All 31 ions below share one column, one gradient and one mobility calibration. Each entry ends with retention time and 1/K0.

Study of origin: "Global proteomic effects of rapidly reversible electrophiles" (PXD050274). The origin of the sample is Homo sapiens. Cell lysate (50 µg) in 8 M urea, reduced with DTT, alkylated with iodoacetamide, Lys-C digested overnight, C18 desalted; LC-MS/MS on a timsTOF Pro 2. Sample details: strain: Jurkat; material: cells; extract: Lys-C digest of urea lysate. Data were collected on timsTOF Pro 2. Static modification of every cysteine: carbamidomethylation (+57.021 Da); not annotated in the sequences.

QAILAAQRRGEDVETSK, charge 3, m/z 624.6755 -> 1/K0 0.877, RT 18.4 min
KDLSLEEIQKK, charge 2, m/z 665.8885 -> 1/K0 0.981, RT 21.2 min
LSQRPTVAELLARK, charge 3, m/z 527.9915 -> 1/K0 0.869, RT 27.8 min
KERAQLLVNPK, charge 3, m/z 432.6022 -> 1/K0 0.822, RT 18.3 min
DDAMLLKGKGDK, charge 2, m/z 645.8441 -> 1/K0 0.957, RT 18.7 min
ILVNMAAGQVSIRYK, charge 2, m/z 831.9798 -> 1/K0 1.173, RT 32.5 min
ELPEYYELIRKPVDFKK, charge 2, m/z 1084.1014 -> 1/K0 1.252, RT 33.2 min
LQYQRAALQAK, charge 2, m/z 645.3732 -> 1/K0 0.994, RT 19.9 min
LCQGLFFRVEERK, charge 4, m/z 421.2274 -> 1/K0 0.713, RT 29.5 min
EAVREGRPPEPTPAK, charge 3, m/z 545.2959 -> 1/K0 0.823, RT 15.5 min
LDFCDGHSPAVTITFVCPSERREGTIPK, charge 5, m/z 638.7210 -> 1/K0 0.916, RT 33.6 min
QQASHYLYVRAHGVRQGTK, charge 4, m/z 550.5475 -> 1/K0 0.814, RT 17.3 min
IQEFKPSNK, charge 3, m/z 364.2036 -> 1/K0 0.724, RT 16.7 min
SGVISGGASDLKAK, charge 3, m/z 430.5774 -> 1/K0 0.807, RT 20.0 min
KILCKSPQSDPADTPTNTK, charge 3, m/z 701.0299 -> 1/K0 0.858, RT 16.7 min
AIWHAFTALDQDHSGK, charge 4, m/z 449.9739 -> 1/K0 0.789, RT 30.9 min
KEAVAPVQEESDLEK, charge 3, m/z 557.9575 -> 1/K0 0.851, RT 21.7 min
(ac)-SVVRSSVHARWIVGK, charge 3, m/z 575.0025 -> 1/K0 0.859, RT 27.5 min
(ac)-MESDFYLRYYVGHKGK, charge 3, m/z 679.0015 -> 1/K0 0.935, RT 34.3 min
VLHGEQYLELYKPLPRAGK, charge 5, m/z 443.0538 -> 1/K0 0.797, RT 29.2 min
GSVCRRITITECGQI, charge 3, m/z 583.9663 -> 1/K0 0.786, RT 26.3 min
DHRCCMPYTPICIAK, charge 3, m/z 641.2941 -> 1/K0 0.886, RT 28.9 min
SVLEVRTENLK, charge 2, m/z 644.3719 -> 1/K0 0.984, RT 24.3 min
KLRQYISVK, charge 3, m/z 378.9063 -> 1/K0 0.725, RT 18.6 min
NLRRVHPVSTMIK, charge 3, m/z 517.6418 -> 1/K0 0.840, RT 18.7 min
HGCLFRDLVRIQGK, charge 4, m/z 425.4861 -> 1/K0 0.744, RT 28.3 min
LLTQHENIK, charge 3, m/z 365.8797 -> 1/K0 0.720, RT 17.5 min
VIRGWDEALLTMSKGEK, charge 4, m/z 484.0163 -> 1/K0 0.808, RT 34.1 min
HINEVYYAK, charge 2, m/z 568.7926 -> 1/K0 0.925, RT 19.3 min
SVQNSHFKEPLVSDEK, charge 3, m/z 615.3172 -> 1/K0 0.869, RT 21.3 min
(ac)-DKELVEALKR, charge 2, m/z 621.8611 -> 1/K0 0.968, RT 30.7 min